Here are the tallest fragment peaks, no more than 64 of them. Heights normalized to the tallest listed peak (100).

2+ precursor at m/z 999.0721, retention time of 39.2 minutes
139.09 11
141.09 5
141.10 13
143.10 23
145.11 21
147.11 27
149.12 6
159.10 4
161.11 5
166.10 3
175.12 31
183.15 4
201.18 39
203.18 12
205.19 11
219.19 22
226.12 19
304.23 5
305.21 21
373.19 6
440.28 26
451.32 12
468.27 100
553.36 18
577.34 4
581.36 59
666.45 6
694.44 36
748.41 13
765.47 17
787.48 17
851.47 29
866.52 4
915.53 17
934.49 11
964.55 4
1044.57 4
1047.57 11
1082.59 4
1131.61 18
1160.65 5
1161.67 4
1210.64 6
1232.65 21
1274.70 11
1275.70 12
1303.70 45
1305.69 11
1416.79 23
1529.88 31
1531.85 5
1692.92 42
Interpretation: (itraq8)-YLIATSEQPIAAFLR [0.99]
Modifications: an iTRAQ 8-plex tag on the N-terminus | Chemical formula: C86[13C]7H149N22[15N]O25 | Calculated monoisotopic mass: 1996.1300 Da | Matched intensity: 62% | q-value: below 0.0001 | From protein: Serine--tRNA ligase, cytoplasmic (A0A3Q1EGF7) | Protein positions: 267-281 | Protein's organism: Acanthochromis polyacanthus
Assigned peaks: y1 175.12; internal QP 226.12; whole tag 305.21; a1 440.28; b1 468.27; a2 553.36; y5 577.34; b2 581.36; a3 666.45; b3 694.44; b4 765.47; y7 787.48; b5 866.52; y8 915.53; y9 1044.57; b7 1082.59; y10 1131.61; b8 1210.64; y11 1232.65; y12 1303.70; y13 1416.79; y14 1529.88; b13-NH3 1692.92

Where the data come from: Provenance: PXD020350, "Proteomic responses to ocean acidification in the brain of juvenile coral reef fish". The material is from Acanthochromis polyacanthus. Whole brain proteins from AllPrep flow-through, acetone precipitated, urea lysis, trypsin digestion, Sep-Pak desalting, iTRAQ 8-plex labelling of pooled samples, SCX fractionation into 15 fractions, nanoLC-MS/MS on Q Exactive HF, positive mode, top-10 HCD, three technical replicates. Conditions of this sample: material: whole brain; time: juvenile, 5 weeks old; extract: protein, tryptic peptides, SCX fractionated; mixed channels: control and elevated CO2 (short-term, long-term, inter-generational) for sensitive and tolerant parental phenotypes. Proteins were digested with trypsin. The peptides were measured on Q Exactive HF.